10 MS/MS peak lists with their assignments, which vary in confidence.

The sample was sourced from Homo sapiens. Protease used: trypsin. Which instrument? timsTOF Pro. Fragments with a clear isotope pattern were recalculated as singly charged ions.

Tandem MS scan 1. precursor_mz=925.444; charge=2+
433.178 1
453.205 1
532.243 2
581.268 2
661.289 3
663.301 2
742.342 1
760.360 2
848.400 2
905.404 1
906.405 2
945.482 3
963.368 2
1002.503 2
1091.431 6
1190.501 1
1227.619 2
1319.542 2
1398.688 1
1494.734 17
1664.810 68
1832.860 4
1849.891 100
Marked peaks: 581.268 y5; 945.482 y9; 1002.503 y10; 1227.619 y12; 1494.734 y15; 1664.810 y17; 453.205 b5; 848.400 b9; 905.404 b10; 1849.891 parent
Potential peptides:
- GQP[Oxidation]GPP[Oxidation]GPQGPPGIGYEGR, uncertain

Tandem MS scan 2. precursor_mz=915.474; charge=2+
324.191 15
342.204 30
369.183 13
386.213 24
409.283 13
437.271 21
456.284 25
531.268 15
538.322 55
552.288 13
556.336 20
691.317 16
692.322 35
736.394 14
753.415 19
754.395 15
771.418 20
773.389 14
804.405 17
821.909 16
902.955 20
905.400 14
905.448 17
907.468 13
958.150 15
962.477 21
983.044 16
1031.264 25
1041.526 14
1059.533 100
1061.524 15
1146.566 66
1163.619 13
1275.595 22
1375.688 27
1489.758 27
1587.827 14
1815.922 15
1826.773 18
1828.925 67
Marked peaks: 1146.566 y11; 1375.688 y13; 1587.827 y15; 342.204 b3; 556.336 b5; 324.191 b3-H2O; 437.271 b4-H2O; 538.322 b5-H2O; 456.284 int LTQI
Potential peptides:
- EIVLTQIGQC[Carbamidomethyl]GN[Deamidated]QIGAK, outside chance
- EIVLTQIGQ[Deamidated]C[Carbamidomethyl]GNQIGAK, outside chance
- EIVLTQIGQC[Carbamidomethyl]GNQ[Deamidated]IGAK, outside chance

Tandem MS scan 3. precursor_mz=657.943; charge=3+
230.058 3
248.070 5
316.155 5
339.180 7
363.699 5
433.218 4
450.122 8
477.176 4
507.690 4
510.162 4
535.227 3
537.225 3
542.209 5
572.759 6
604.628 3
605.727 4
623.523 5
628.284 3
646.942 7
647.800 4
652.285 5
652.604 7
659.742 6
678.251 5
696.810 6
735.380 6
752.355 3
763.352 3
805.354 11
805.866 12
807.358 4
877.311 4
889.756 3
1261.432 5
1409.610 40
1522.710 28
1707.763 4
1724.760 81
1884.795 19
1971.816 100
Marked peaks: no assignments
Potential peptides: unassigned

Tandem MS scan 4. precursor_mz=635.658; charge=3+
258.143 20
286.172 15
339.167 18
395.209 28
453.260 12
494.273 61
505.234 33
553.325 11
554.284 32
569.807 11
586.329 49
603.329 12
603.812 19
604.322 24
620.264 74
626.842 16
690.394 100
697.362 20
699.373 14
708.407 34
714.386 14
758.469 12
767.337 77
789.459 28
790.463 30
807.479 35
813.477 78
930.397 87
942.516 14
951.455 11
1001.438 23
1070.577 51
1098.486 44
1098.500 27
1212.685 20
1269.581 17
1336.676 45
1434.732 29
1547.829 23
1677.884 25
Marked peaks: 505.234 y4; 620.264 y5; 767.337 y6; 930.397 y7; 1001.438 y8; 1098.486 y9; 395.209 b4; 494.273 b5; 708.407 b7; 807.479 b8; 569.807 b11²⁺; 690.394 b7-H2O; 789.459 b8-H2O; 258.143 int SAV
Potential peptides:
- VHSAVITVPAYFN[Deamidated]DSQR, probable
Cleavages seen: 9 of 16

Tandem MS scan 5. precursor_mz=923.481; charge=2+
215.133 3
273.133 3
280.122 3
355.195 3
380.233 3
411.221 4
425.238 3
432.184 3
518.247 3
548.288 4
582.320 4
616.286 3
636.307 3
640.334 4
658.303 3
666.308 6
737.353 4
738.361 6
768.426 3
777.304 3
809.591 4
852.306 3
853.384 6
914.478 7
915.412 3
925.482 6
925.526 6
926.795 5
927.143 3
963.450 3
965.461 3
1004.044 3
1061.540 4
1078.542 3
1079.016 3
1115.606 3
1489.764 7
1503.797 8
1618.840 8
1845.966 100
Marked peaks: 636.307 y5; 737.353 y6; 965.461 y8; 1078.542 y9; 1489.764 y13; 768.426 b7; 914.478 parent-H2O²⁺; 1845.966 parent
Potential peptides:
- DLKPSNLLLN[Deamidated]TTC[Carbamidomethyl]DLK, uncertain

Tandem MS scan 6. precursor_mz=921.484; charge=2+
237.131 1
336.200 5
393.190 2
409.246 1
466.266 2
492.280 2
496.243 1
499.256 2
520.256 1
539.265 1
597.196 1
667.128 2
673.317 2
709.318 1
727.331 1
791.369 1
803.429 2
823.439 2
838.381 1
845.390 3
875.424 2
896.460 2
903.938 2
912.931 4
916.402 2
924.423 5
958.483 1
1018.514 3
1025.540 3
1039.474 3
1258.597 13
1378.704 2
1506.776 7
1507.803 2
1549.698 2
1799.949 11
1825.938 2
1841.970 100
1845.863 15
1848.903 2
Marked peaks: no assignments
Potential peptides: no peptide assigned

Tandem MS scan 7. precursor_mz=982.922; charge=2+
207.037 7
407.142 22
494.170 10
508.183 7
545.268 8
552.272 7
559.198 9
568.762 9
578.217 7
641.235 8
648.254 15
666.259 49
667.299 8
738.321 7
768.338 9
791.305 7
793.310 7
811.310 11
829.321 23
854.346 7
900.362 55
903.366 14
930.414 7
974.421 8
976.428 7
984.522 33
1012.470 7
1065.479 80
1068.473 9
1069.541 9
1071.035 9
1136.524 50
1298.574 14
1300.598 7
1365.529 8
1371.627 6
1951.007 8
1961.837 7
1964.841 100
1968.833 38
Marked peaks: 552.272 y4; 667.299 y5; 768.338 y6; 1065.479 y9; 1136.524 y10; 568.762 y10²⁺; 407.142 b3; 494.170 b4; 666.259 b6; 829.321 b7; 900.362 b8; 648.254 b6-H2O; 811.310 b7-H2O; 974.421 parent-NH3²⁺; 1964.841 parent
Potential peptides:
- C[Cysteinyl]LASTAYAPEATDYDVR, probable
Cleavages seen: 8 of 16

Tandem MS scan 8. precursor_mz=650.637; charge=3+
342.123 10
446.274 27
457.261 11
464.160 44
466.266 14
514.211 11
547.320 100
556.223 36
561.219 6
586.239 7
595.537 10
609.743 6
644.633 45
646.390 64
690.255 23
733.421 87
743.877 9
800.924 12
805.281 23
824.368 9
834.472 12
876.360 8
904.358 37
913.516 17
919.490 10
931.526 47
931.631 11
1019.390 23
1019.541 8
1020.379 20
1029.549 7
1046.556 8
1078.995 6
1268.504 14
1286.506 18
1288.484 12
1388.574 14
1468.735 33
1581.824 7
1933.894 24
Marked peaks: 446.274 y4; 547.320 y5; 646.390 y6; 733.421 y7; 834.472 y8; 931.526 y9; 466.266 y9²⁺; 1046.556 y10; 743.877 y14²⁺; 464.160 b3; 561.219 b4; 690.255 b5; 805.281 b6; 904.358 b7; 1019.390 b8; 913.516 y9-H2O; 457.261 y9-H2O²⁺; 1468.735 y14-H2O; 1581.824 y15-H2O; 1286.506 b11-H2O; 876.360 a7; 644.633 parent-H2O³⁺
Potential peptides:
- C[Cysteinyl]QLPEDVDPTSVTSALR, probable
Cleavages seen: 11 of 16

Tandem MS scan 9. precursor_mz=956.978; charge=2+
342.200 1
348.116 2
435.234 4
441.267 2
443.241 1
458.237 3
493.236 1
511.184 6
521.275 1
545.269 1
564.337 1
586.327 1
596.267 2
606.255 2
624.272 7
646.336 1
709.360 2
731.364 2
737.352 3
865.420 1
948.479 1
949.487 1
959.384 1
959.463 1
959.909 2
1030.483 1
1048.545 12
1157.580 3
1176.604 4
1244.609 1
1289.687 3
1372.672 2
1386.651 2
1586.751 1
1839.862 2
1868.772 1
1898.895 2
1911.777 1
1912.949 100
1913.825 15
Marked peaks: 435.234 y3; 1048.545 y9; 1176.604 y10; 1289.687 y11; 348.116 b3; 511.184 b4; 624.272 b5; 737.352 b6; 865.420 b7; 606.255 b5-H2O; 731.364 b13-NH3²⁺; 709.360 a6; 948.479 parent-NH3²⁺; 1912.949 parent
Potential peptides:
- SEMYLIQPDSSVKPYR, probable
Cleavages seen: 6 of 15
Termini: one end was not made by the enzyme

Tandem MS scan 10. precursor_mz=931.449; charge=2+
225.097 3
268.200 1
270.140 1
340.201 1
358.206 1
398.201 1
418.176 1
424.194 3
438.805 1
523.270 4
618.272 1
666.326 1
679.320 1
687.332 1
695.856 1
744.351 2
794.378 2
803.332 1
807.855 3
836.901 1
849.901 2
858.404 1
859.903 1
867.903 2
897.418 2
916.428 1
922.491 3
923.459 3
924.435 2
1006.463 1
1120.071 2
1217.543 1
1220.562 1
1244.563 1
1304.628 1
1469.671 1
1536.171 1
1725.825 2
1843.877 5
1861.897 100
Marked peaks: 225.097 b2; 424.194 b4; 523.270 b5; 803.332 b7; 916.428 b8; 1244.563 b11; 679.320 b12²⁺; 858.404 b15²⁺; 358.206 y3-H2O; 1469.671 b13-NH3; 849.901 b15-NH3²⁺; 1861.897 parent
Potential peptides:
- HSQAVEELAEQLEQTK with a sodium ion in place of a proton (+21.982 Da); the site is not settled, uncertain